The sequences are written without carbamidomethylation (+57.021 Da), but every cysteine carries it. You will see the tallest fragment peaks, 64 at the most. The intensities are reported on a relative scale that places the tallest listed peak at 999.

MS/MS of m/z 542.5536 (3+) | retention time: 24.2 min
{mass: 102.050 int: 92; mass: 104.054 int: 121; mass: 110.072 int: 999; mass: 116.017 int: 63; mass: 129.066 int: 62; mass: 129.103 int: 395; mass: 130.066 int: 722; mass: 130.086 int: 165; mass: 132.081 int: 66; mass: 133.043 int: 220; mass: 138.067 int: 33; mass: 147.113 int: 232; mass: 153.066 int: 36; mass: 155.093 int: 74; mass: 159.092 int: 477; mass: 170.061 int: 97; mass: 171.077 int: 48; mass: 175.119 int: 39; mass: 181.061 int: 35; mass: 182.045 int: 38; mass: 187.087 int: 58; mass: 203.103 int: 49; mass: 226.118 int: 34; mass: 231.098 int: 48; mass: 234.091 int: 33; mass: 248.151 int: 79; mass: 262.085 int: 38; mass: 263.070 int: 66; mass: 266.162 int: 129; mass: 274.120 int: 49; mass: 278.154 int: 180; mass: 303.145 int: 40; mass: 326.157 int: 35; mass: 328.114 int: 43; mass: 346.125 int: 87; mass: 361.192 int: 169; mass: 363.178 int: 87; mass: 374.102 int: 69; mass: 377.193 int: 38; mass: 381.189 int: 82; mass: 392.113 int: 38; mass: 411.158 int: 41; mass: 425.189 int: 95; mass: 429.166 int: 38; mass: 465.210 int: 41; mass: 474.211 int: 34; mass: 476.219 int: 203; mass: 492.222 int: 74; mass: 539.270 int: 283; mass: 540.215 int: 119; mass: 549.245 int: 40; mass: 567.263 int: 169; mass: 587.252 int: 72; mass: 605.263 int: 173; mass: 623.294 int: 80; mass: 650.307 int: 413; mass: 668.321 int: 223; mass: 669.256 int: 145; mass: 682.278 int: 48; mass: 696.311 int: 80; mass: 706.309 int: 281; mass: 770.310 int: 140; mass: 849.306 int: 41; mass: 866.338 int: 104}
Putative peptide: HKDWECTEDM[+15.9949]MK
Est. probability: 0.95
Formula: C66H100N18O24S3
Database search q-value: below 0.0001
Source protein: Carbamoyltransferase YgeW (HMPREF9195_00459, A0AA87TH88)
Position in protein: 308-319
Matched peaks: 147.113 is y1, 278.154 is y2, 425.189 is y3, 540.215 is y4, 669.256 is y5, 770.310 is y6, 266.162 is b2, 381.189 is b3, 567.263 is b4, 696.311 is b5, 129.103 is y1-H2O, 130.086 is y1-NH3, 361.192 is y3-CH4SO, 476.219 is y4-CH4SO, 605.263 is y5-CH4SO, 706.309 is y6-CH4SO, 866.338 is y7-CH4SO, 248.151 is b2-H2O, 363.178 is b3-H2O, 539.270 is a4, 668.321 is a5, 328.114 is internal-TED-H2O, 346.125 is internal-TED, 374.102 is internal-EDM[+15.9949]-H2O, 392.113 is internal-EDM[+15.9949], 104.054 is imm. M, 110.072 is imm. H, 133.043 is imm. C(cam), 159.092 is imm. W

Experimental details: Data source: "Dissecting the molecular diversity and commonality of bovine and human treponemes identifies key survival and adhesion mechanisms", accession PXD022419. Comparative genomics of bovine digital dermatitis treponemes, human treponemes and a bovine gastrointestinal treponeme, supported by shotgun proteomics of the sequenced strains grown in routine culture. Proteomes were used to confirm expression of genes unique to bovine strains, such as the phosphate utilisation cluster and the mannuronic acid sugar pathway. Conditions of this sample: material: cell pellet. The protease here was trypsin. The instrument in this experiment was Q Exactive.